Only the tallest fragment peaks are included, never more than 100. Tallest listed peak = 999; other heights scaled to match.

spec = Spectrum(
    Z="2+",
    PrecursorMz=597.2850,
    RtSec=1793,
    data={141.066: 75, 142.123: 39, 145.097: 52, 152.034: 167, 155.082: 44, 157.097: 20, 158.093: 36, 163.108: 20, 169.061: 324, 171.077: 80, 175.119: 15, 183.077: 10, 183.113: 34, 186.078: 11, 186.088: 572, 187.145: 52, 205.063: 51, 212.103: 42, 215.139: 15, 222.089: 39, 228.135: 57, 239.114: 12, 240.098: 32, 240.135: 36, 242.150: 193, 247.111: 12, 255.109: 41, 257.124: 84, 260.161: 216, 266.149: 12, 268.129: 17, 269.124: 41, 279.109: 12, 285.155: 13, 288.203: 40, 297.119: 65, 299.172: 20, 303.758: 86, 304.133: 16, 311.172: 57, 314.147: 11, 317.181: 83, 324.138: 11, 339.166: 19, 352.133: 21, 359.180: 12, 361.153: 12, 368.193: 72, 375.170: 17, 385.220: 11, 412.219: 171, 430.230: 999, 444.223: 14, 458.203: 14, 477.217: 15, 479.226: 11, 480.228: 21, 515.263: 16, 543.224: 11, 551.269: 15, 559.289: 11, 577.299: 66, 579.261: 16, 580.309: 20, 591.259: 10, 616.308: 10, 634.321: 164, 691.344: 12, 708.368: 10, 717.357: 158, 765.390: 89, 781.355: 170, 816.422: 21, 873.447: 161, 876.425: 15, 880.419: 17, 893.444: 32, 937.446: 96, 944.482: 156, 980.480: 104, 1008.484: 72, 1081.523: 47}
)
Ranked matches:
1. QGYQPLEC(cam)AK (55%)
2. QGQYPLEC(cam)AK (5%)
These differ by one swap of neighbours.
Measured neutral mass: 1192.555 Da
Assignments (best match): a2 158.093 | b2-17 169.061 | b2 186.088 | y6^2+ 359.180 | y3-17 361.153 | b4 477.217 | y6 717.357 | y8 1008.484

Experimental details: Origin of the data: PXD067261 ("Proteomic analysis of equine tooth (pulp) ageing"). Organism(s): Equus caballus. The sample: material: dental pulp of cheek tooth; extract: guanidine hydrochloride extract. The sample was digested using trypsin. Spectra were acquired on Q Exactive HF.